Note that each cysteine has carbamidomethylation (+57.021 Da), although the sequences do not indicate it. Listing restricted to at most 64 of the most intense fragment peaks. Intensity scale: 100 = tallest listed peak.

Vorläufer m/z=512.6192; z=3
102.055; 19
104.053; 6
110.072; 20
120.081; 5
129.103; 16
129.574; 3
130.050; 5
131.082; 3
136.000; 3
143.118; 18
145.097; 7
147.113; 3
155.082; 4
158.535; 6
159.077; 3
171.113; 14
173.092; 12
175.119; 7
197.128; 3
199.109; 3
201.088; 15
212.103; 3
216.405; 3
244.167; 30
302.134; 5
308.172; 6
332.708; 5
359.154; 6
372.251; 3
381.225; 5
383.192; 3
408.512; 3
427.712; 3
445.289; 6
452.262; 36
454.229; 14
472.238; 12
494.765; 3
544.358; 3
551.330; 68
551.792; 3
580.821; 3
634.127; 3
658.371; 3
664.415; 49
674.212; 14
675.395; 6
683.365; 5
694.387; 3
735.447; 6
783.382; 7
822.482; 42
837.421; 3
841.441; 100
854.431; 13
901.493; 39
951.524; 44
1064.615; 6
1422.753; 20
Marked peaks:
147.113 → y1
244.167 → y2
381.225 → y3
452.262 → y4
551.330 → y5
664.415 → y6
332.708 → y6^2
735.447 → y7
822.482 → y8
951.524 → y9
1064.615 → y10
683.365 → y13^2
1422.753 → y14
171.113 → b2
472.238 → b5
129.103 → y1-H2O
454.229 → b5-H2O
783.382 → b8-H2O
854.431 → b9-H2O
143.118 → a2
131.082 → internal GT-CO
145.097 → internal TA-CO
155.082 → internal TA-H2O
159.077 → internal GT
173.092 → internal TA
201.088 → internal AE
302.134 → internal TAE
308.172 → internal VAH
359.154 → internal GTAE
102.055 → immonium E
110.072 → immonium H
Sequences that fit:
#1 LGTAEIESALVAHPK: very strong, 99%
Elemental formula: C68H114N18O22
Calculated mass: 1534.8355 Da
Matched intensity: 68%
Source protein: Acetyl-coenzyme A synthetase (acs, Q8X5T5)
Position in protein: 527-541
Neutral mass: 1534.836 Da
Residues whose order the peaks leave open: T3-E5

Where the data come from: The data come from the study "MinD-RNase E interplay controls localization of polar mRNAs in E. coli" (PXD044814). The origin of the sample is Escherichia coli. The study asks which proteins localize E. coli mRNAs to the cell poles. Polar transcripts tagged with MS2 binding sites, or an untagged binding-site control, were expressed in a minicell-producing strain. Proteins bound to MS2-GFP were pulled down from purified minicells with anti-GFP and identified by LC-MS/MS. Minicells purified and lysed; anti-GFP pull-down of MS2-GFP-bound mRNA-protein complexes; on-bead trypsin digestion, C18 stage tips; nano-UPLC (Easy-nLC1000) 240-min gradient on Q Exactive Plus, HCD; MaxQuant/Perseus analysis. Experimental condition: strain: chi1488 (minicell-producing); material: minicells (cell poles); extract: anti-GFP pull-down of MS2-GFP-bound RNA, on-bead tryptic digest. Proteins were cut into peptides with trypsin. MS/MS acquired on Q Exactive Plus. These are deconvoluted peaks, so an ion of higher charge, the precursor included, can appear at its 1+ m/z.